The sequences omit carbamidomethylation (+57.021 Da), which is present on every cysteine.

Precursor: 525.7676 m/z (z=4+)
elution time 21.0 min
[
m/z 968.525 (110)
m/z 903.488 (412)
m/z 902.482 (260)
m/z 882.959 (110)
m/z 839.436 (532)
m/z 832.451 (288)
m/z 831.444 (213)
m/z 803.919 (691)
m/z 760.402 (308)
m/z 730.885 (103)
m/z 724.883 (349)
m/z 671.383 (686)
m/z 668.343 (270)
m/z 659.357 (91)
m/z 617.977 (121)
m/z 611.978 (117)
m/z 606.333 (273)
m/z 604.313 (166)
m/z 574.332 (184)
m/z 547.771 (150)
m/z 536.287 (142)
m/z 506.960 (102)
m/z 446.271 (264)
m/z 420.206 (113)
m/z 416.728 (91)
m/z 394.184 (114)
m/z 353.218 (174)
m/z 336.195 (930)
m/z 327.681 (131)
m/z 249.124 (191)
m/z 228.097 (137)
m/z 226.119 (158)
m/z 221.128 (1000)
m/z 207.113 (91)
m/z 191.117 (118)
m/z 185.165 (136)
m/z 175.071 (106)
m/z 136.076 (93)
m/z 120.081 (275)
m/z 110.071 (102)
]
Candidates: {"TFSSASALQIHERTHTGEK": "high, 99%"}
Modified residues: none; Elemental formula: C89H142N28O31; Theoretical neutral mass: 2099.0396 Da; Error: +0.8 ppm; Bonds covered: 9 of 18
Ion assignments: 221.128 is a2; 803.919 is y14++; 839.436 is y15++; 724.883 is y12++; 760.402 is y13++; 120.081 is imm(F); 668.343 is y11++; 249.124 is b2; 604.313 is y10++; 547.771 is y9++; 536.287 is y14+++; 617.977 is y17+++; 882.959 is y16++; 175.071 is internal SS; 110.071 is imm(H)

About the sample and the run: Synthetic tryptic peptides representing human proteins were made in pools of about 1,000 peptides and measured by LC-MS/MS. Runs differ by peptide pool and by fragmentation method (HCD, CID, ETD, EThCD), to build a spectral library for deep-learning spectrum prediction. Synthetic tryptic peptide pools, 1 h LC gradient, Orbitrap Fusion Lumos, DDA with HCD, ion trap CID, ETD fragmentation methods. The sample: run type: standard; material: synthetic tryptic peptide pool. MS/MS fragmentation: HCD. The sample consists of synthetic peptides.